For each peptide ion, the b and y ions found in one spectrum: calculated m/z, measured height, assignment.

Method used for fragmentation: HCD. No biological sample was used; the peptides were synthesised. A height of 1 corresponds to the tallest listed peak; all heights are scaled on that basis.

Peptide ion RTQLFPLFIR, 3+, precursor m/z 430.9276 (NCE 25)
    {175.1190, 0.03} "y1"
    {193.6110, 0.02} "b3 2+"
    {250.1530, 0.04} "b4 2+"
    {258.1561, 0.01} "b2"
    {288.2030, 0.02} "y2"
    {323.2078, 0.37} "y5 2+"
    {323.6872, 0.03} "b5 2+"
    {372.2136, 0.01} "b6 2+"
    {386.2146, 0.30} "b3"
    {396.7420, 0.02} "y6 2+"
    {435.2714, 0.20} "y3"
    {499.2987, 0.95} "b4"
    {548.3555, 0.14} "y4"
    {645.4083, 1.00} "y5"
    {646.3671, 0.21} "b5"
    {792.4767, 0.02} "y6"

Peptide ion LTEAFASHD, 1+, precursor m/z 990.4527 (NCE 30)
    {271.1037, 1.00} "y2"
    {344.1816, 0.16} "b3"
    {358.1357, 0.74} "y3"
    {415.2187, 0.25} "b4"
    {429.1729, 0.47} "y4"
    {562.2871, 0.10} "b5"
    {576.2413, 0.36} "y5"
    {633.3243, 0.11} "b6"
    {647.2784, 0.15} "y6"
    {776.3210, 0.11} "y7"
    {857.4152, 0.12} "b8"

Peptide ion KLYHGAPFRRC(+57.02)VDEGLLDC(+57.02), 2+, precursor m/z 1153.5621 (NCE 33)
    {179.0485, 0.04} "y1"
    {294.0754, 0.03} "y2"
    {405.2496, 0.01} "b3"
    {407.1595, 0.02} "y3"
    {542.3085, 0.06} "b4"
    {599.3300, 0.01} "b5"
    {613.8489, 0.02} "b10 2+"
    {670.3671, 0.05} "b6"
    {743.3984, 0.02} "b12 2+"
    {800.9119, 0.74} "b13 2+"
    {854.4007, 0.02} "y14 2+"
    {865.4332, 0.15} "b14 2+"
    {882.9114, 0.03} "y15 2+"
    {893.9439, 0.03} "b15 2+"
    {950.4860, 0.02} "b16 2+"
    {951.4409, 0.01} "y16 2+"
    {1007.0280, 0.04} "b17 2+"
    {1032.9725, 0.02} "y17 2+"
    {1064.5415, 1.00} "b18 2+"

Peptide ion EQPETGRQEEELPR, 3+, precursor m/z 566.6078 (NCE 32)
    {175.1190, 0.04} "y1"
    {258.1085, 0.06} "b2"
    {272.1717, 0.03} "y2"
    {385.2558, 0.03} "y3"
    {514.2984, 0.03} "y4"
    {557.2860, 0.08} "y9 2+"
    {607.8098, 0.20} "y10 2+"
    {643.3409, 0.02} "y5"
    {672.3311, 0.13} "y11 2+"
    {720.8575, 1.00} "y12 2+"

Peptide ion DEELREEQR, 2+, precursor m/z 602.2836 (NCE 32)
    {175.1190, 0.18} "y1"
    {245.0768, 0.15} "b2"
    {303.1775, 0.20} "y2"
    {359.1855, 0.03} "y5 2+"
    {374.1194, 0.10} "b3"
    {415.7276, 0.46} "y6 2+"
    {432.2201, 0.08} "y3"
    {480.2489, 0.27} "y7 2+"
    {544.7702, 1.00} "y8 2+"
    {561.2627, 0.15} "y4"
    {643.3046, 0.03} "b5"
    {772.3472, 0.05} "b6"
    {901.3898, 0.19} "b7"
    {1029.4484, 0.15} "b8"

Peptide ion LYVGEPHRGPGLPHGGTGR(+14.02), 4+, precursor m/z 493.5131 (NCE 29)
    {277.1547, 0.21} "b2"
    {299.6564, 0.04} "y6 2+"
    {348.1828, 0.11} "y7 2+"
    {404.2252, 0.02} "y4"
    {461.2467, 0.10} "y5"
    {470.5885, 0.35} "y14 3+"
    {513.6027, 0.04} "y15 3+"
    {532.6099, 0.46} "y16 3+"
    {565.6326, 1.00} "y17 3+"
    {588.3232, 0.03} "y12 2+"
    {598.3056, 0.05} "y6"
    {619.9871, 0.20} "y18 3+"
    {656.8527, 0.02} "y13 2+"
    {695.3583, 0.07} "y7"
    {705.3791, 0.26} "y14 2+"
    {769.9004, 0.02} "y15 2+"
    {798.4111, 0.17} "y16 2+"

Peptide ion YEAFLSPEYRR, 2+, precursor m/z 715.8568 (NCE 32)
    {175.1190, 0.65} "y1"
    {293.1132, 0.65} "b2"
    {360.6930, 0.08} "y5 2+"
    {364.1503, 0.62} "b3"
    {404.2090, 0.11} "y6 2+"
    {460.7511, 0.08} "y7 2+"
    {494.2834, 0.19} "y3"
    {511.2187, 0.14} "b4"
    {534.2853, 0.16} "y8 2+"
    {569.8038, 1.00} "y9 2+"
    {624.3028, 0.03} "b5"
    {634.3251, 0.16} "y10 2+"
    {720.3787, 0.24} "y5"
    {807.4108, 0.24} "y6"
    {920.4948, 0.14} "y7"
    {1067.5632, 0.08} "y8"
    {1138.6003, 0.08} "y9"
    {1256.5946, 0.11} "b10"

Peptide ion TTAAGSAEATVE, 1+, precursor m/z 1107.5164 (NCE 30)
    {274.1397, 0.33} "b3"
    {345.1768, 0.34} "b4"
    {489.2303, 0.34} "b6"
    {560.2675, 0.75} "b7"
    {689.3101, 1.00} "b8"
    {760.3472, 0.85} "b9"
    {861.3948, 0.41} "b10"

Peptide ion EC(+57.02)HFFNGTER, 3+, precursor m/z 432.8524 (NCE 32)
    {175.1190, 1.00} "y1"
    {304.1616, 0.70} "y2"
    {405.2092, 0.29} "y3"
    {427.1394, 0.16} "b3"
    {462.2307, 0.88} "y4"
    {574.2078, 0.08} "b4"
    {576.2736, 0.34} "y5"
    {721.2762, 0.10} "b5"
    {723.3420, 0.05} "y6"
    {870.4105, 0.12} "y7"